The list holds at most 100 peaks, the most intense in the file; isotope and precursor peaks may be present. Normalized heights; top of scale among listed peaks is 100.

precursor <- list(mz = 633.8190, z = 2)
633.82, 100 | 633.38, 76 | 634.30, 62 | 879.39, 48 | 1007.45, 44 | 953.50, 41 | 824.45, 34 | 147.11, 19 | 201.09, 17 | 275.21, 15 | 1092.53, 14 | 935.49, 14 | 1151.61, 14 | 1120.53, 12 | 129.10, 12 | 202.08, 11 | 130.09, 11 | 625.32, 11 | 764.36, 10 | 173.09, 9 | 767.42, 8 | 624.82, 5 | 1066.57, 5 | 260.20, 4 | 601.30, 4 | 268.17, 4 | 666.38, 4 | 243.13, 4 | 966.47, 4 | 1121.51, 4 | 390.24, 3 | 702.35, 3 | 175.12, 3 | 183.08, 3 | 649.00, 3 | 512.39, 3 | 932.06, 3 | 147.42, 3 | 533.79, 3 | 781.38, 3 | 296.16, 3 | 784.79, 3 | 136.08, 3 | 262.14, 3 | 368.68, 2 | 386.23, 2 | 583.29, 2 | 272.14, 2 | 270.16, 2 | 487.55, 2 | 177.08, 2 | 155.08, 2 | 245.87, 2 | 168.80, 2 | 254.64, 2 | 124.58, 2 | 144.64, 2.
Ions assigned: 633.82: precursor^2+; 879.39: b7; 1007.45: b8; 147.11: y1; 1092.53: a9; 1151.61: y9; 1120.53: b9; 129.10: y1-18; 130.09: y1-17; 764.36: b6; 260.20: y2; 601.30: b5; 136.08: imm(Y); 583.29: b5-18; 272.14: b2
Best match: DREVTYDQLK
P(correct): 99%
PTMs: none | Elemental formula: C54H87N15O20 | Calculated mass: 1265.6252 Da | Mass error: -1.4 ppm | Matched intensity: 44% | Bond coverage: 7 of 9 | Measured neutral mass: 1265.623 Da | Residues the ladder does not order: E3-T5

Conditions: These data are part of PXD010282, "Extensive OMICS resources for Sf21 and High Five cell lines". Species in the dataset: Spodoptera frugiperda and Trichoplusia ni. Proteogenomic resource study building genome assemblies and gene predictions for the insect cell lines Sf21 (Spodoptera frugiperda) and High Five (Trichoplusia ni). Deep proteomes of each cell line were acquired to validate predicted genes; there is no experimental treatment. Peptides were generated by digestion with trypsin. Fragment m/z values are singly charged equivalents where a charge could be assigned, and as recorded otherwise.